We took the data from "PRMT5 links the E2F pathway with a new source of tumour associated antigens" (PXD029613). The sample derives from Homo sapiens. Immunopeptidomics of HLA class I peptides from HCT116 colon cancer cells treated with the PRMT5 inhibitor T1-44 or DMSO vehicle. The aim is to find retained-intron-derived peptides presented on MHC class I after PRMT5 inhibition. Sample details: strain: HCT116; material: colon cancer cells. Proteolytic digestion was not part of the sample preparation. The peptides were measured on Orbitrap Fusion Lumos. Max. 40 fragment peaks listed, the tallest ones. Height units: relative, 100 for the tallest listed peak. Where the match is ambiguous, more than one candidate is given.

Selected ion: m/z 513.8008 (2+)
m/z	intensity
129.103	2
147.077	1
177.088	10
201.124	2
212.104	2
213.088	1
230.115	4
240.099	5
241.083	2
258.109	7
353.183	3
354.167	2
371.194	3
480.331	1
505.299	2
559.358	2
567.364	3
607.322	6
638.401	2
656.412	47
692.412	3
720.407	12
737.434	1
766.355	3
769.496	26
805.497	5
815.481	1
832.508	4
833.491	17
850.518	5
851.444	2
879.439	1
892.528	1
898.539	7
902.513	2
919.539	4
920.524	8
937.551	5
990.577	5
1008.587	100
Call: QELPRLLSA (almost certain, 99%)
Elemental formula: C45H79N13O14 | Theoretical neutral mass: 1025.5869 Da | Cleavages seen: 7 of 8 | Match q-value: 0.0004 | Source protein: Fatty acid synthase (FASN, P49327) | Organism: Homo sapiens | Stretches of unproven order: R5-L6
What each peak is:
129.103	2	none
147.077	1	none
177.088	10	y2
201.124	2	internal LS
212.104	2	none
213.088	1	none
230.115	4	a2
240.099	5	b2-18
241.083	2	b2-17
258.109	7	b2
353.183	3	b3-18
354.167	2	b3-17
371.194	3	b3
480.331	1	internal LPRL
505.299	2	none
559.358	2	y5
567.364	3	internal PRLLS
607.322	6	b5-17
638.401	2	y6-18
656.412	47	y6
692.412	3	none
720.407	12	b6-17
737.434	1	b6
766.355	3	none
769.496	26	y7
805.497	5	none
815.481	1	none
832.508	4	b7-18
833.491	17	b7-17
850.518	5	b7
851.444	2	none
879.439	1	none
892.528	1	none
898.539	7	y8
902.513	2	none
919.539	4	b8-18
920.524	8	b8-17
937.551	5	b8
990.577	5	none
1008.587	100	none